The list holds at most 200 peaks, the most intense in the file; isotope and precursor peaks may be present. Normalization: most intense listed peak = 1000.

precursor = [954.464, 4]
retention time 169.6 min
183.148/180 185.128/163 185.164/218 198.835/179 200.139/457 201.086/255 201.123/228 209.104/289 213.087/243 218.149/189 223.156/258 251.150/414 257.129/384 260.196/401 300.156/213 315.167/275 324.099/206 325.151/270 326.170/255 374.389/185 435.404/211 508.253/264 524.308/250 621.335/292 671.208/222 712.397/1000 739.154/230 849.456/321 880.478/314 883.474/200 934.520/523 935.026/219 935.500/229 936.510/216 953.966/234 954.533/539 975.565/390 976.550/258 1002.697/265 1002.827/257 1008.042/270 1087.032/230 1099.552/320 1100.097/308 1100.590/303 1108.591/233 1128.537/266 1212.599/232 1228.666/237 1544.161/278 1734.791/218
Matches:
#1 EAVAHINSLYNYALHLTM[+15.9949]NPDDAHDLVQETYLK	probable, 90%
Calculated mass: 3813.8308 Da
Bond coverage: 11 of 32
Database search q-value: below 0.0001
Protein match: RNA polymerase sigma-70 factor, ECF subfamily (CT0648, Q8KEN8)
Observed mass: 3813.827 Da
Ions assigned: 201.086 [b2], 260.196 [y2], 300.156 [b3], 315.167 [int. INS], 508.253 [b5], 524.308 [y4], 621.335 [b6], 880.478 [y7], 935.500 [b9], 936.510 [b9 13C], 1108.591 [y9], 1128.537 [y19++], 1212.599 [b11]

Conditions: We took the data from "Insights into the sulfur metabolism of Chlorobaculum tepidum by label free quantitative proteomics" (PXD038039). Organism(s): Chlorobaculum tepidum TLS. Recorded for this sample: material: whole cell lysate; time: 20 hours post incubation. Digestion enzyme: trypsin. Tandem mass spectra were obtained by HCD.